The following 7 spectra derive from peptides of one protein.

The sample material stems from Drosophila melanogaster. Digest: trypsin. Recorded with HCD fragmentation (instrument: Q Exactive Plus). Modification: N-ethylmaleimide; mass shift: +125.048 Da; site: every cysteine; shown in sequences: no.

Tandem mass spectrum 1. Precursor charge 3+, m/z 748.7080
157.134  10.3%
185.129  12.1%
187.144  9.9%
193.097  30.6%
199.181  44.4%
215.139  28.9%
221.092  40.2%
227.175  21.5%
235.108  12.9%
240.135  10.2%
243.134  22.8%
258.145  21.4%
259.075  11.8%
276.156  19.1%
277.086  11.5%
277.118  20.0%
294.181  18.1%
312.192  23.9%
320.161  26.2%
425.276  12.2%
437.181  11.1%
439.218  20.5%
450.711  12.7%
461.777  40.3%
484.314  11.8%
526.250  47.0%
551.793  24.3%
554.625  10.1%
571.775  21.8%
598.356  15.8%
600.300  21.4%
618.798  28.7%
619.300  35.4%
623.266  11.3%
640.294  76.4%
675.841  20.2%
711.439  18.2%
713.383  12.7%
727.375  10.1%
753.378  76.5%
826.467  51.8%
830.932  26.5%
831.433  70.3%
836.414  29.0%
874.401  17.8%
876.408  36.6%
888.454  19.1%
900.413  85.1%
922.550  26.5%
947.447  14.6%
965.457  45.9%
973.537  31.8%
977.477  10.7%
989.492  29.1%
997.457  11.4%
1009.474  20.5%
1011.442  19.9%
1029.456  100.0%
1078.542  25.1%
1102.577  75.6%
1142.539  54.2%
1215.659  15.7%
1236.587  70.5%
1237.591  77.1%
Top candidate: ILKENLDFELEM[+15.9949]LNSYEK [99%]
Annotated peaks:
276.16 → y2+ +EK
439.22 → y3+ +Y
526.25 → y4+ +S
640.29 → y5+ +N
753.38 → y6+ +L
900.41 → y7+ +M[+15.9949]
450.71 → y7++
1029.46 → y8+ +E
1142.54 → y9+ +L
571.78 → y9++
1009.47 → y16++
227.18 → b2+ +IL
484.31 → b4+ +KE
598.36 → b5+ +N
711.44 → b6+ +L
826.47 → b7+ +D
973.54 → b8+ +F
1102.58 → b9+ +E
551.79 → b9++
1215.66 → b10+ +L
258.15 → y2-H2O+
623.27 → y5-NH3+
836.41 → y7-CH4SO+
965.46 → y8-CH4SO+
1011.44 → y8-H2O+
1078.54 → y9-CH4SO+
977.48 → y16-CH4SO++
199.18 → a2+
727.38 → p-CH4SO+++
215.14 → internal EL-CO
243.13 → internal EL
259.08 → internal EM[+15.9949]-H2O
277.09 → internal EM[+15.9949]
277.12 → internal FE

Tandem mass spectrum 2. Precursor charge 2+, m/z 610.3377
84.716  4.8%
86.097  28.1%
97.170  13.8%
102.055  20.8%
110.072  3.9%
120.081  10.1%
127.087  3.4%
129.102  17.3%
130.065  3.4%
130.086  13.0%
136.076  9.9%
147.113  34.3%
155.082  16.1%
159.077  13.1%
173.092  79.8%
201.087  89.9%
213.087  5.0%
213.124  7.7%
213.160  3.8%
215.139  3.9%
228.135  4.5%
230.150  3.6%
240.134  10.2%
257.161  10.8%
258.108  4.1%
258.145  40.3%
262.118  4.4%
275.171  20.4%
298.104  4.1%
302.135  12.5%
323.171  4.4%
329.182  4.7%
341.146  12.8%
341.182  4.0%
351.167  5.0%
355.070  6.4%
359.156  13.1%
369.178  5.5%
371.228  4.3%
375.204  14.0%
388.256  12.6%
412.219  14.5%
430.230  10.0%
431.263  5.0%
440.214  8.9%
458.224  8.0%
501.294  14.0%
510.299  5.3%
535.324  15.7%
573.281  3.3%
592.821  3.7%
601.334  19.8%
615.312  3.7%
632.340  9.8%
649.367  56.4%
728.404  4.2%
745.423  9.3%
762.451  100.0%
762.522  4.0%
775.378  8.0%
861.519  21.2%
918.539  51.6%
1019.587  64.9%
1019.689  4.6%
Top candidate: AETGVLNFLQK [99%]
Annotated peaks:
147.11 → y1+ +K
275.17 → y2+ +Q
388.26 → y3+ +L
535.32 → y4+ +F
649.37 → y5+ +N
762.45 → y6+ +L
861.52 → y7+ +V
431.26 → y7++
918.54 → y8+ +G
1019.59 → y9+ +T
510.30 → y9++
201.09 → b2+ +AE
302.14 → b3+ +T
359.16 → b4+ +G
458.22 → b5+ +V
129.10 → y1-H2O+
130.09 → y1-NH3+
257.16 → y2-H2O+
258.15 → y2-NH3+
371.23 → y3-NH3+
632.34 → y5-NH3+
745.42 → y6-NH3+
501.29 → y9-H2O++
341.15 → b4-H2O+
440.21 → b5-H2O+
173.09 → a2+
430.23 → a5+
601.33 → p-H2O++
159.08 → internal TG
213.16 → internal VL
228.14 → internal LN
262.12 → internal NF
375.20 → internal LNF
86.10 → imm. L/I
102.06 → imm. E
120.08 → imm. F

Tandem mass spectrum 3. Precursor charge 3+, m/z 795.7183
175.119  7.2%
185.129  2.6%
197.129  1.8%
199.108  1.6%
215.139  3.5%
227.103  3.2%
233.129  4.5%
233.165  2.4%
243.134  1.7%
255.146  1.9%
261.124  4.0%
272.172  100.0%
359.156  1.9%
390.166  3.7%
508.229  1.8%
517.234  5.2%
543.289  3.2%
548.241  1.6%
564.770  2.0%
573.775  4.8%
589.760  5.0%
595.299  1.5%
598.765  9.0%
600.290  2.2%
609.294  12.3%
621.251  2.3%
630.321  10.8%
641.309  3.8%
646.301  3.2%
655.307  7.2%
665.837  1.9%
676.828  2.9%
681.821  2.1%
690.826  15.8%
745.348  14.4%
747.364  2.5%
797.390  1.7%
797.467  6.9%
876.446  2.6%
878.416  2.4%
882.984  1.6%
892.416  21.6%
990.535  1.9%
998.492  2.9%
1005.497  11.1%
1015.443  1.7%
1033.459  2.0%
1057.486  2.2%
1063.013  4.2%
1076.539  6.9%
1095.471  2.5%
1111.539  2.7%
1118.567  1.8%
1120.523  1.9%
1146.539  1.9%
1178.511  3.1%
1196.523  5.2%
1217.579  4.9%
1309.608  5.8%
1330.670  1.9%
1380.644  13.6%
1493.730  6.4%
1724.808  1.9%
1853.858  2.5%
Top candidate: YPEYDGRDVTIAIFDSGVDPR [99%]
Annotated peaks:
175.12 → y1+ +R
272.17 → y2+ +P
543.29 → y5+ +GVD
630.32 → y6+ +S
745.35 → y7+ +D
892.42 → y8+ +F
1005.50 → y9+ +I
1076.54 → y10+ +A
998.49 → y18++
1063.01 → y19++ +E
1111.54 → y20++ +P
261.12 → b2+ +YP
390.17 → b3+ +E
1095.47 → b9+
548.24 → b9++
1196.52 → b10+ +T
598.77 → b10++
1309.61 → b11+ +I
655.31 → b11++
1380.64 → b12+ +A
690.83 → b12++
1493.73 → b13+ +I
747.36 → b13++
878.42 → b15++ +FD
1057.49 → b19++
255.15 → y2-NH3+
1178.51 → b10-H2O+
589.76 → b10-H2O++
646.30 → b11-H2O++
681.82 → b12-H2O++
233.13 → a2+
185.13 → internal IA
197.13 → internal TI-H2O
199.11 → internal PE-CO
215.14 → internal TI
227.10 → internal PE
359.16 → internal DSGV

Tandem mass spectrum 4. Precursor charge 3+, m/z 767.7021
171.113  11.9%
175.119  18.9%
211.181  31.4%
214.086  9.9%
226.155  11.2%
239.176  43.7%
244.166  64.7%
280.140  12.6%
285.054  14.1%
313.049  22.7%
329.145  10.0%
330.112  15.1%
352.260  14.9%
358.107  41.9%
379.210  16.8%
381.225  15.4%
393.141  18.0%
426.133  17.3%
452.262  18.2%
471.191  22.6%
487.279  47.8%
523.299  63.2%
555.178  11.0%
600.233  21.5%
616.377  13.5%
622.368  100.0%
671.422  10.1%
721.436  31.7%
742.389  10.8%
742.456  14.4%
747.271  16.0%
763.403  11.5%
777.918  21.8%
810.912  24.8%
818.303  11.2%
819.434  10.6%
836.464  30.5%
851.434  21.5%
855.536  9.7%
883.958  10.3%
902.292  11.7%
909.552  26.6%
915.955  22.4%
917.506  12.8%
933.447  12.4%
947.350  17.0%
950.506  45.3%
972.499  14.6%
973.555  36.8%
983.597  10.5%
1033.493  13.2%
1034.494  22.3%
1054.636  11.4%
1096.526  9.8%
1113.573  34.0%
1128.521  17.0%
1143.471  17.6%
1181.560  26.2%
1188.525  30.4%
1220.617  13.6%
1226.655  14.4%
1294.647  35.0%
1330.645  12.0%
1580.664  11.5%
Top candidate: CELEM[+15.9949]AEKIYNDVVAAHPK [99%]
Annotated peaks:
244.17 → y2+ +PK
381.23 → y3+ +H
452.26 → y4+ +A
523.30 → y5+ +A
622.37 → y6+ +V
721.44 → y7+ +V
836.46 → y8+ +D
950.51 → y9+ +N
1113.57 → y10+ +Y
1226.66 → y11+ +I
777.92 → y14++ +AEK
851.43 → y15++ +M[+15.9949]
915.96 → y16++ +E
972.50 → y17++ +L
358.11 → b2+ +CE
471.19 → b3+ +L
600.23 → b4+ +E
747.27 → b5+ +M[+15.9949]
818.30 → b6+ +A
947.35 → b7+ +E
1188.53 → b9+ +KI
1580.66 → b12+ +YND
226.16 → y2-H2O+
819.43 → y8-NH3+
883.96 → y16-CH4SO++
330.11 → a2+
171.11 → internal VA
280.14 → internal AAH
329.15 → internal NDV
379.21 → internal VAAH
393.14 → internal YND

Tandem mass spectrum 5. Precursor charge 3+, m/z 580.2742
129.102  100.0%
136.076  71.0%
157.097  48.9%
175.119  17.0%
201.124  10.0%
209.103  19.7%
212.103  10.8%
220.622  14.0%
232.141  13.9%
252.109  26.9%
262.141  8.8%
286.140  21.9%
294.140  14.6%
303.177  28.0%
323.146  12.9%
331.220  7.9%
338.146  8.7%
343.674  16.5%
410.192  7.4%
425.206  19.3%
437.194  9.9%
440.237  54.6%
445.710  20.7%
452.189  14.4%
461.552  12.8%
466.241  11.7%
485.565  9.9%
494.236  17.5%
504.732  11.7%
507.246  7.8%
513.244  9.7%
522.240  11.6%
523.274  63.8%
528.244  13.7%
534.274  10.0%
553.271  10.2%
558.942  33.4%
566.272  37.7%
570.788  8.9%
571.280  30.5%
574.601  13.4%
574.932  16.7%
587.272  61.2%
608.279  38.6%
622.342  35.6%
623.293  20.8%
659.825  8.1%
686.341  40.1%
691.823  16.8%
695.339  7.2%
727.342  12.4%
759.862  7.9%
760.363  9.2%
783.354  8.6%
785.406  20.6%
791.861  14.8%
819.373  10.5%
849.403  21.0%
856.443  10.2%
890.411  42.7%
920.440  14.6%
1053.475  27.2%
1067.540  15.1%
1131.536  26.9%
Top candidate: GVEAHNPNAYVM[+15.9949]HAGR [99%]
Annotated peaks:
175.12 → y1+ +R
232.14 → y2+ +G
303.18 → y3+ +A
440.24 → y4+ +H
220.62 → y4++
587.27 → y5+ +M[+15.9949]
294.14 → y5++
686.34 → y6+ +V
343.67 → y6++
849.40 → y7+ +Y
425.21 → y7++
920.44 → y8+ +A
1131.54 → y10+ +PN
566.27 → y10++
623.29 → y11++ +N
691.82 → y12++ +H
727.34 → y13++ +A
791.86 → y14++ +E
528.24 → y14+++
157.10 → b2+ +GV
286.14 → b3+ +E
494.24 → b5+ +AH
608.28 → b6+ +N
819.37 → b8+ +PN
410.19 → b8++
890.41 → b9+ +A
445.71 → b9++
1053.48 → b10+ +Y
523.27 → y5-CH4SO+
262.14 → y5-CH4SO++
622.34 → y6-CH4SO+
785.41 → y7-CH4SO+
856.44 → y8-CH4SO+
1067.54 → y10-CH4SO+
534.27 → y10-CH4SO++
659.83 → y12-CH4SO++
695.34 → y13-CH4SO++
759.86 → y14-CH4SO++
783.35 → y14-NH3++
437.19 → b9-NH3++
129.10 → a2+
466.24 → a5+
558.94 → p-CH4SO+++
574.60 → p-NH3+++
209.10 → internal AH
212.10 → internal NP
252.11 → internal HN
323.15 → internal AHN
338.15 → internal EAH
452.19 → internal EAHN
136.08 → imm. Y
574.93 → p-NH3+++ isotope
760.36 → y14-CH4SO++ isotope

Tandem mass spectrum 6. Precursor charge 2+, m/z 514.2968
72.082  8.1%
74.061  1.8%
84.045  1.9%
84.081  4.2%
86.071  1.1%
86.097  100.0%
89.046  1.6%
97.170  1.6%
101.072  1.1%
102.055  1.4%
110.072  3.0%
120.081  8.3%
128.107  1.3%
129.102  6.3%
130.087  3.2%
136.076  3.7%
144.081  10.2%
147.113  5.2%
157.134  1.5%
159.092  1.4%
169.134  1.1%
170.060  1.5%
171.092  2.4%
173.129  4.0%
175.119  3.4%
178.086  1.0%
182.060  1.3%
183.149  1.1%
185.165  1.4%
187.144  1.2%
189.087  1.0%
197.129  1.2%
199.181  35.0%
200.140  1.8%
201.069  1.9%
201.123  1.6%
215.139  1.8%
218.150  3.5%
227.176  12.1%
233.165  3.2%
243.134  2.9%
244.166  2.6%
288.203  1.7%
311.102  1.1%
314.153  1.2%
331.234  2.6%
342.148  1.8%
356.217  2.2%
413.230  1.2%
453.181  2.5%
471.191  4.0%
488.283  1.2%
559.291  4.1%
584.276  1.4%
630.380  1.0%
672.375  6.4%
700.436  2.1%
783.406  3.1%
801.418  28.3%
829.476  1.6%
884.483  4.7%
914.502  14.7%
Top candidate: ILELCIAK [99%]
Annotated peaks:
147.11 → y1+ +K
218.15 → y2+ +A
331.23 → y3+ +I
559.29 → y4+ +C
672.38 → y5+ +L
801.42 → y6+ +E
914.50 → y7+ +L
227.18 → b2+ +IL
356.22 → b3+ +E
129.10 → y1-H2O+
130.09 → y1-NH3+
200.14 → y2-H2O+
201.12 → y2-NH3+
783.41 → y6-H2O+
199.18 → a2+
215.14 → internal LE-CO
243.13 → internal LE
314.15 → internal LC-CO
342.15 → internal LC
453.18 → internal ELC-H2O
471.19 → internal ELC
584.28 → internal LELC
84.05 → imm. E-H2O
84.08 → imm. K-NH3
86.10 → imm. L/I
102.06 → imm. E

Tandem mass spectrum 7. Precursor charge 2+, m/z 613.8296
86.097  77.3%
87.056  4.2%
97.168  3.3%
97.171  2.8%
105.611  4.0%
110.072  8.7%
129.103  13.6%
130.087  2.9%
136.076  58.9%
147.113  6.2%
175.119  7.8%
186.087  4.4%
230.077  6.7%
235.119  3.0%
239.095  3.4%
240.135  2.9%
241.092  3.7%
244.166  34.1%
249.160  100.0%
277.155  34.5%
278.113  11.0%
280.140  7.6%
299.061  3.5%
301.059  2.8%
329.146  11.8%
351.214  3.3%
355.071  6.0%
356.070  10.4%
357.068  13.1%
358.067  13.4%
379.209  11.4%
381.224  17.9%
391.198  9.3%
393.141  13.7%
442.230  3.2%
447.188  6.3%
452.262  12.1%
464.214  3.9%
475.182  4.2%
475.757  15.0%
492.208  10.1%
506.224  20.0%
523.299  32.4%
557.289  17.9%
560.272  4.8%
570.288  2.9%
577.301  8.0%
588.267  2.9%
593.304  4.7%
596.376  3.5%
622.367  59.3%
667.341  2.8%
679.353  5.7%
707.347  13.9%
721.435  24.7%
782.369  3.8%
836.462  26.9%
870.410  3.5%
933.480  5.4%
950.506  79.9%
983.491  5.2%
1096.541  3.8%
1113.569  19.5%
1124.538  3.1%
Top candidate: IYNDVVAAHPK [99%]
Annotated peaks:
147.11 → y1+ +K
244.17 → y2+ +P
381.22 → y3+ +H
452.26 → y4+ +A
523.30 → y5+ +A
622.37 → y6+ +V
721.44 → y7+ +V
836.46 → y8+ +D
950.51 → y9+ +N
475.76 → y9++
1113.57 → y10+ +Y
557.29 → y10++
277.16 → b2+ +IY
391.20 → b3+ +N
506.22 → b4+ +D
983.49 → b9+
129.10 → y1-H2O+
130.09 → y1-NH3+
933.48 → y9-NH3+
1096.54 → y10-NH3+
588.27 → b5-NH3+
249.16 → a2+
230.08 → internal ND
235.12 → internal HP
278.11 → internal YN
280.14 → internal AAH
329.15 → internal NDV
379.21 → internal VAAH
393.14 → internal YND
492.21 → internal YNDV
86.10 → imm. L/I
87.06 → imm. N
110.07 → imm. H
136.08 → imm. Y

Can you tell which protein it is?
Tripeptidyl-peptidase 2 (TppII, Q9V6K1).

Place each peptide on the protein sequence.
AETGVLNFLQK (106-116), YPEYDGRDVTIAIFDSGVDPR (117-137), ILKENLDFELEMLNSYEK (266-283), ILELCIAK (843-850), GVEAHNPNAYVMHAGR (868-883), CELEMAEKIYNDVVAAHPK (1208-1226), IYNDVVAAHPK (1216-1226).

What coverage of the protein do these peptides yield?
Residues covered: 93; residues in the protein: 1441; coverage: 6%.